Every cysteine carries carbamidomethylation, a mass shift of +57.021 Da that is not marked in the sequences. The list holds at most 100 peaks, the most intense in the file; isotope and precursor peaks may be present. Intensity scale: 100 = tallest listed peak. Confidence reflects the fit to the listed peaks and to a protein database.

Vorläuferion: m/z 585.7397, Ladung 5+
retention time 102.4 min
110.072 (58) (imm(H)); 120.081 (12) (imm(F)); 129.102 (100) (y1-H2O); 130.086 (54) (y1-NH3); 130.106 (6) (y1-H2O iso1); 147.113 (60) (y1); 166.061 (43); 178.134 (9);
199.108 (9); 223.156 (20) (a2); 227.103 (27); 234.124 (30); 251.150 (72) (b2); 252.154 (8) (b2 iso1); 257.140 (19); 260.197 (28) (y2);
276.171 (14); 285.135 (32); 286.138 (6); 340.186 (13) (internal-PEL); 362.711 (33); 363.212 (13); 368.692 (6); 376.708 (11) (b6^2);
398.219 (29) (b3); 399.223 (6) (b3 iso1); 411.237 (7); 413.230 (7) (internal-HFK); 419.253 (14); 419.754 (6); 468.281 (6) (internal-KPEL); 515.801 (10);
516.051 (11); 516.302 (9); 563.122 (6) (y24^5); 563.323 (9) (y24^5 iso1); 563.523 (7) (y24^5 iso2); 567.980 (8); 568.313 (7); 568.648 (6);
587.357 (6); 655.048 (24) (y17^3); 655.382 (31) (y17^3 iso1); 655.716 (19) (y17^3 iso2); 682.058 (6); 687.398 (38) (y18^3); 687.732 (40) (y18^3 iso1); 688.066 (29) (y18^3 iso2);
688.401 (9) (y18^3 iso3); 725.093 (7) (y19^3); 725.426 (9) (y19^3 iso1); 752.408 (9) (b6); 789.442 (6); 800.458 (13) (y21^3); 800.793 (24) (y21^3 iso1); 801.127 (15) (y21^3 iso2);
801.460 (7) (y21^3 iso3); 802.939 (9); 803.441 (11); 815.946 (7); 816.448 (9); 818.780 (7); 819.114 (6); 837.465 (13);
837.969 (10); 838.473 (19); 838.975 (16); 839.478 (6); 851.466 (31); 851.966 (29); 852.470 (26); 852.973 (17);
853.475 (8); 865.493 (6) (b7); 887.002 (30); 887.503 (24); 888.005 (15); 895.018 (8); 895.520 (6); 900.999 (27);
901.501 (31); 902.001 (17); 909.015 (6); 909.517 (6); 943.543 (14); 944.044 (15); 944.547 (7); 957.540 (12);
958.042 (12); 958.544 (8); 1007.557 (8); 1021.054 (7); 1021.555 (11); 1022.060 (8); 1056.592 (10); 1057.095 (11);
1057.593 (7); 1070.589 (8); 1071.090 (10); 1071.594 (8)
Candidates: {"IHFKPELPPERNQLIQRLPMGAVIK": 0.90}
Theoretical neutral mass: 2923.6582 Da
Explained intensity: 47%
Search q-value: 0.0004
Source protein: Amine oxidase [flavin-containing] A (Maoa, Q64133)
Measured neutral mass: 2923.662 Da
Order not shown by the fragments: P5-E6, P9-V23

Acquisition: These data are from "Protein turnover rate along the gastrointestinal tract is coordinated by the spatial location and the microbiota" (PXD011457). This sample is of Mus musculus origin. Experimental condition: fraction: SAX fraction pH 3. The digestion used trypsin. The spectra were recorded with HCD fragmentation.